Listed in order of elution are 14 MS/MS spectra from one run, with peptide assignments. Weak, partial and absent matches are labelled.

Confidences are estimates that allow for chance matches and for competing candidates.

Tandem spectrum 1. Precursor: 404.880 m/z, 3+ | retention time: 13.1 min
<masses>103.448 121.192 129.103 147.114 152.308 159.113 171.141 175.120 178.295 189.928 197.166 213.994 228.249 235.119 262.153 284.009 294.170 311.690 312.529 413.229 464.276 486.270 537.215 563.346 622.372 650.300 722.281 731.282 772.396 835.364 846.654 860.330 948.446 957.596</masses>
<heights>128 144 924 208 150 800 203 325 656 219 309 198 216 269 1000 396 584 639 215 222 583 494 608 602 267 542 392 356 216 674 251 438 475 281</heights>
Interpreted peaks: {"y1": 175.120, "y2": 262.153, "b2": 294.170, "b4": 464.276, "y4": 537.215, "b5": 563.346, "y5": 650.300}
Interpretation: RHVAVIC(+57.02)DSR [0.99]
Theoretical neutral mass: 1211.6193 Da
Share of listed intensity explained: 30%
Protein: DNA-binding protein SMUBP-2 (IGHMBP2, P38935)
Residues whose order the peaks leave open: R1-H2, V3-A4, C7-D8

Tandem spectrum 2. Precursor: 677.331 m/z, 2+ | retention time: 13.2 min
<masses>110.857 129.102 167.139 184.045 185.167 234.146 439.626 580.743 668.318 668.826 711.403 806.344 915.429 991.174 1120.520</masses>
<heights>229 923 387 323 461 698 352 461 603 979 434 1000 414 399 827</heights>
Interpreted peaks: {"y1-H2O": 129.102, "y2": 234.146, "precursor-H2O 2+": 668.318, "precursor-NH3 2+": 668.826, "b6": 806.344, "b8": 1120.520}
Interpretation: NQYREDWKSK [0.60]

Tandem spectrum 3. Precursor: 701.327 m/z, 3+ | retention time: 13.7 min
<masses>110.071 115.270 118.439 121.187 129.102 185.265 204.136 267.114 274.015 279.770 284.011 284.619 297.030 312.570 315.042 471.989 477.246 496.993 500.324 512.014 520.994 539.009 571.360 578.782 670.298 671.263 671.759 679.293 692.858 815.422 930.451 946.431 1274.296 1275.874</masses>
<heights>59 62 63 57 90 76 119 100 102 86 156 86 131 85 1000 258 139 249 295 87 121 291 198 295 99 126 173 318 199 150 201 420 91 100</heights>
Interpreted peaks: {"imm H": 110.071, "y1-H2O": 129.102, "y2": 204.136, "b4": 477.246, "y5": 500.324, "y6": 571.360, "y11 2+": 578.782, "y8": 815.422, "y9": 930.451, "b9": 946.431}
Interpretation: LPEHPEGGEPEDDEAPAKGK [0.90]
Theoretical neutral mass: 2100.9600 Da
Share of listed intensity explained: 32%
Protein: Cell growth-regulating nucleolar protein (LYAR, Q9NX58)
Residues whose order the peaks leave open: L1-H4, P5-E9, P10-E11, D13-E14, P16-K18, G19-K20

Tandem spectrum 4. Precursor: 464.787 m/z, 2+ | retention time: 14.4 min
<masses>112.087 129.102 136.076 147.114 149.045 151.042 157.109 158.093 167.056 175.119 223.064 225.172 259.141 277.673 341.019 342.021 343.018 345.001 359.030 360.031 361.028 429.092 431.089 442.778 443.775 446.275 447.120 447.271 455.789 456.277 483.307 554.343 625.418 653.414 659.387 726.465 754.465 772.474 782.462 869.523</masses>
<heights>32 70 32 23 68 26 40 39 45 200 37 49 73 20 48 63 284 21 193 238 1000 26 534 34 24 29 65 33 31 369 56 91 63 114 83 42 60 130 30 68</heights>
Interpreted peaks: {"imm R-NH3": 112.087, "y1-H2O": 157.109, "y1-NH3": 158.093, "y1": 175.119, "y2-NH3": 259.141, "b5 2+": 277.673, "y4": 446.275, "precursor-H2O 2+": 455.789, "precursor-NH3 2+": 456.277, "b4": 483.307, "b5": 554.343, "a6": 625.418, "b6": 653.414, "y6": 659.387, "a7": 726.465, "b7": 754.465, "y7": 772.474}
Interpretation: RINVAVTR [0.99]
Theoretical neutral mass: 927.5614 Da
Share of listed intensity explained: 33%
Protein: DNA-binding protein SMUBP-2 (IGHMBP2, P38935)
Residues whose order the peaks leave open: N3-V4

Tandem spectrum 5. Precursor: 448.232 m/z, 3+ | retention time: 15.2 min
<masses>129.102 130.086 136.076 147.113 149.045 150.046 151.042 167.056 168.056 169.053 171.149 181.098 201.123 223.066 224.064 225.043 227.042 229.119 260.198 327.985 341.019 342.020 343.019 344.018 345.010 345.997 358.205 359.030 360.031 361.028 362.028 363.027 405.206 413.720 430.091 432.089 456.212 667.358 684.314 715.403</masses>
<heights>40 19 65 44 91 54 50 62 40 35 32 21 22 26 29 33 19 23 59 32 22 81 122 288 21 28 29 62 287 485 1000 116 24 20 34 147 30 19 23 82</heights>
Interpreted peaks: {"y5 2+": 358.205, "y6-H2O 2+": 413.720, "y5": 715.403}
Interpretation: QQELEQQRQR [0.45]; or GSHSNSRKNIDK [0.15]

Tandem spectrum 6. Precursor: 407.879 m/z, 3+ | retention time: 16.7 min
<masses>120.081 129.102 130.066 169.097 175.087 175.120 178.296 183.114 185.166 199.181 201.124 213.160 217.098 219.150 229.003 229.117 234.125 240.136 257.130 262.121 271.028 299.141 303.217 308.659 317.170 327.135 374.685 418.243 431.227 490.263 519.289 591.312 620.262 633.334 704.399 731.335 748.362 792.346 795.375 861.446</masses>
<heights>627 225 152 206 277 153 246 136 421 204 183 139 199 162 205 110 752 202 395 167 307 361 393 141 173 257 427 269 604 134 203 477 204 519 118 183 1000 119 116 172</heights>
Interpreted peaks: {"imm F": 120.081, "y1-H2O": 129.102, "internal-VL-CO": 185.166, "internal-LD-CO": 201.124, "internal-VL": 213.160, "internal-LD": 229.117, "a2": 234.125, "b2": 262.121, "y2": 303.217, "y5-NH3 2+": 308.659, "y5 2+": 317.170, "y6 2+": 374.685, "y3": 418.243, "y7 2+": 431.227, "y4": 519.289, "y5": 633.334, "y6-NH3": 731.335, "y6": 748.362, "y7": 861.446}
Interpretation: NFVLDNTDRK [0.99]
Theoretical neutral mass: 1220.6149 Da
Share of listed intensity explained: 59%
Protein: Cap-specific mRNA (nucleoside-2'-O-)-methyltransferase 1 (CMTR1, Q8N1G2)
Residues whose order the peaks leave open: N1-F2, R9-K10

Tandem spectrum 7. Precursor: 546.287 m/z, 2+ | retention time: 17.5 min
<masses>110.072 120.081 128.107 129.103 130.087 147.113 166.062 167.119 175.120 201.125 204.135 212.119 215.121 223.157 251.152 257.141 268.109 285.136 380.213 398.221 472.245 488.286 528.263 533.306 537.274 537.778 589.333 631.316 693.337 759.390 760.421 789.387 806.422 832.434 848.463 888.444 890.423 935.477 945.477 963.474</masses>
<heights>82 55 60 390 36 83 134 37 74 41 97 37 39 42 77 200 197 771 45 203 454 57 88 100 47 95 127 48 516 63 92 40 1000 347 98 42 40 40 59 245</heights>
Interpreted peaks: {"y1-H2O": 129.103, "y1-NH3": 130.087, "y1": 147.113, "y2": 204.135, "y6": 488.286, "precursor-NH3 2+": 537.778, "y7": 589.333, "y9": 832.434, "b9": 888.444, "y10": 963.474}
Interpretation: KMGWTGGGLGK [0.99]
Theoretical neutral mass: 1090.5593 Da
Share of listed intensity explained: 24%
Protein: NF-kappa-B-repressing factor (NKRF, O15226)
Residues whose order the peaks leave open: G3-W4, G6-L9

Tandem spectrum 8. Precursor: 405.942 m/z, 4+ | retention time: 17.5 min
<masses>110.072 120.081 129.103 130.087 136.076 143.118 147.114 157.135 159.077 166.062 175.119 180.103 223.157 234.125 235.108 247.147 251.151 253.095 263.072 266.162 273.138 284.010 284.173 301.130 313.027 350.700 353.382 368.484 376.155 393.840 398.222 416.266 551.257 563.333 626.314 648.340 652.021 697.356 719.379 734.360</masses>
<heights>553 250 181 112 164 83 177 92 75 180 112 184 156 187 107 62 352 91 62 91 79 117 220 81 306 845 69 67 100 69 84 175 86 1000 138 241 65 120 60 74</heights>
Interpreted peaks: {"imm H": 110.072, "imm F": 120.081, "y1-H2O": 129.103, "y1-NH3": 130.087, "imm Y": 136.076, "y1": 147.114, "y2-H2O": 266.162, "y2": 284.173, "b3": 376.155, "y6": 697.356}
Interpretation: LM(+15.99)DFTYHANIDHK [0.90]
Theoretical neutral mass: 1619.7402 Da
Share of listed intensity explained: 27%
Protein: Zinc finger CCCH domain-containing protein 7A (ZC3H7A, Q8IWR0)
Residues whose order the peaks leave open: L1-D3, F4-H7, A8-D11

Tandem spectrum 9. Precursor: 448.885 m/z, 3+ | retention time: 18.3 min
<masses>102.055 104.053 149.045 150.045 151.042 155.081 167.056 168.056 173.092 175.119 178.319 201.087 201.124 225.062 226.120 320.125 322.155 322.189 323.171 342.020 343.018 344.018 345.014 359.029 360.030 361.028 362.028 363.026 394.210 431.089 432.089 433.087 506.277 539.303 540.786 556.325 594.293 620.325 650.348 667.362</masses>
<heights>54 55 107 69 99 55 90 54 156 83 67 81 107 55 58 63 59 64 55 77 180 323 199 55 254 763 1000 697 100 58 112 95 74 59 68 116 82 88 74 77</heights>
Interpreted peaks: {"imm E": 102.055, "imm M": 104.053, "a2": 173.092, "y1": 175.119, "b2": 201.087, "y2": 322.155, "y4": 506.277, "y5-CH4SO": 556.325, "b6": 594.293, "y5": 620.325}
Interpretation: AEPPQAMNALM(+15.99)R [0.90]
Theoretical neutral mass: 1343.6326 Da
Share of listed intensity explained: 14%
Protein: Interleukin enhancer-binding factor 3 (ILF3, Q12906)
Residues whose order the peaks leave open: A1-E2, P3-A6, A9-L10

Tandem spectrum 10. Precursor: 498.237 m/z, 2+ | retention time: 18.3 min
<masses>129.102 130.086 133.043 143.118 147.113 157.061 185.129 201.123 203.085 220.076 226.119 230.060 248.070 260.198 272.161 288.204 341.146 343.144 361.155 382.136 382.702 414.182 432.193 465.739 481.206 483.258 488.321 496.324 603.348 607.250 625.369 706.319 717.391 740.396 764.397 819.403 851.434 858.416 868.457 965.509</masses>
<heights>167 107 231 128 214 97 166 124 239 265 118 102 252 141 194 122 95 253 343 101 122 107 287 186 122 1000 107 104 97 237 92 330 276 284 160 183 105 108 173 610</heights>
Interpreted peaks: {"y2": 288.204, "y4": 488.321, "y5": 603.348, "y6": 717.391}
Interpretation: M(+15.99)MNDSILR [0.55]; or MM(+15.99)NDSILR [0.35]
Protein: Antiviral innate immune response receptor RIG-I (RIGI, O95786)

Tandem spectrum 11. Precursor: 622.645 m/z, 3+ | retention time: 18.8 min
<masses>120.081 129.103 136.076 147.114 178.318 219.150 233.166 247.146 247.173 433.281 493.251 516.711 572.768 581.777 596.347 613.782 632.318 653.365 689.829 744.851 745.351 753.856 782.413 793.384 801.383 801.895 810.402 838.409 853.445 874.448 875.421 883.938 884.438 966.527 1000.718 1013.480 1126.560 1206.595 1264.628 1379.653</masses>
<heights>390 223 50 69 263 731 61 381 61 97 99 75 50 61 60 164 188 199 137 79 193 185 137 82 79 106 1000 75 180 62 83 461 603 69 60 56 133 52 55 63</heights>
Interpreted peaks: {"imm F": 120.081, "y1-H2O": 129.103, "imm Y": 136.076, "y1": 147.114, "a2": 219.150, "b2": 247.146, "y4": 433.281, "y5": 596.347, "y11 2+": 632.318, "y6": 653.365, "y12 2+": 689.829, "y13-H2O 2+": 744.851, "y13-NH3 2+": 745.351, "y13 2+": 753.856, "y7": 782.413, "y14-NH3 2+": 801.895, "y14 2+": 810.402, "y8": 853.445, "y15-NH3 2+": 875.421, "y15 2+": 883.938, "y15 2+ isotope": 884.438, "y9": 966.527, "b8": 1013.480, "y10": 1126.560}
Interpretation: VFLQDHC(+57.02)LAEGYGTKK [0.99]
Theoretical neutral mass: 1864.9142 Da
Share of listed intensity explained: 81%
Protein: NF-kappa-B-repressing factor (NKRF, O15226)
Residues whose order the peaks leave open: G13-K15

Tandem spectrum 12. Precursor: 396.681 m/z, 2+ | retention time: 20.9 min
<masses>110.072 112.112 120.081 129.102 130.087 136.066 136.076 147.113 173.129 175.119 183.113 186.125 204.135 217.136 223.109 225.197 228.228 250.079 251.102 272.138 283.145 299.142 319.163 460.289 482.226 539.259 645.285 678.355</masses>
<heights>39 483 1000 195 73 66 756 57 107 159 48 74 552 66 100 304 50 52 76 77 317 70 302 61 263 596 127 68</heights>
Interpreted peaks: no ion series assigned
Interpretation: no confident match

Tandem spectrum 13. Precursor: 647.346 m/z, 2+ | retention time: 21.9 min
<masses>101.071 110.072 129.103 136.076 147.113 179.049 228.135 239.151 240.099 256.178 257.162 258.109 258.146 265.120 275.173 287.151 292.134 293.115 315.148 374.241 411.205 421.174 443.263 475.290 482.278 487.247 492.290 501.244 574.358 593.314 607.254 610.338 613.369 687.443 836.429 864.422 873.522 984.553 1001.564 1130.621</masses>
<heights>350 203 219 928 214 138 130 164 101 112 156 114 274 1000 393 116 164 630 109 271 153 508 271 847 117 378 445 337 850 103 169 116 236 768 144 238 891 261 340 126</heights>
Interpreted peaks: {"imm Q": 101.071, "y1-H2O": 129.103, "imm Y": 136.076, "y1": 147.113, "internal-VQ": 228.135, "internal-EQ-H2O": 240.099, "y2-H2O": 257.162, "internal-EQ": 258.109, "y2-NH3": 258.146, "a2": 265.120, "y2": 275.173, "internal-QW-CO": 287.151, "b2": 293.115, "internal-QW": 315.148, "y3": 374.241, "b3": 421.174, "y4": 475.290, "y8-H2O 2+": 492.290, "y5": 574.358, "b4": 607.254, "y6": 687.443, "y7": 873.522, "y8-NH3": 984.553, "y9": 1130.621}
Interpretation: YEQWIVTVQK [0.99]
Theoretical neutral mass: 1292.6765 Da
Share of listed intensity explained: 75%
Protein: Antiviral innate immune response receptor RIG-I (RIGI, O95786)
Residues whose order the peaks leave open: none

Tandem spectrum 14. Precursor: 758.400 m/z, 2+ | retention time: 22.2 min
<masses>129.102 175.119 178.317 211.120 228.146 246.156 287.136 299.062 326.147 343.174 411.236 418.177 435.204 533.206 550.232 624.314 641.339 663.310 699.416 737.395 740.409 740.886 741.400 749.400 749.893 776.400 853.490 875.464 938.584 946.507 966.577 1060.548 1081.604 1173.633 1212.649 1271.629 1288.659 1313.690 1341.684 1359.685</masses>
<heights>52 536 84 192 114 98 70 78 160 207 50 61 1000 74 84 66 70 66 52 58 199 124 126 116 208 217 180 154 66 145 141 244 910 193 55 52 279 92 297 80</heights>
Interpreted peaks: {"y1": 175.119, "b2-NH3": 211.120, "b2": 228.146, "y2-NH3": 287.136, "b3-NH3": 326.147, "b3": 343.174, "y3-NH3": 418.177, "y3": 435.204, "y4-NH3": 533.206, "y4": 550.232, "b6-NH3": 624.314, "b6": 641.339, "y5": 663.310, "b7": 740.409, "precursor-H2O 2+": 749.400, "precursor-NH3 2+": 749.893, "y6": 776.400, "b8": 853.490, "y7": 875.464, "a9": 938.584, "y8": 946.507, "b9": 966.577, "y9": 1060.548, "b10": 1081.604, "y10": 1173.633, "b11": 1212.649, "y11-NH3": 1271.629, "y11": 1288.659, "a12": 1313.690, "b12": 1341.684}
Interpretation: ARDINAVLIDMER [0.99]
Theoretical neutral mass: 1514.7875 Da
Share of listed intensity explained: 89%
Protein: Double-stranded RNA-specific adenosine deaminase (ADAR, P55265)
Residues whose order the peaks leave open: A1-R2

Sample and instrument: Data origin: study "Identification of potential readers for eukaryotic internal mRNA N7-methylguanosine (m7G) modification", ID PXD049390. The sample was sourced from Homo sapiens. Sample conditions: strain: HepG2; material: cell lysate; extract: biotinylated RNA probe streptavidin pull-down; fraction: gel band 03. Enzyme: trypsin. For these measurements the instrument was Orbitrap Fusion Lumos.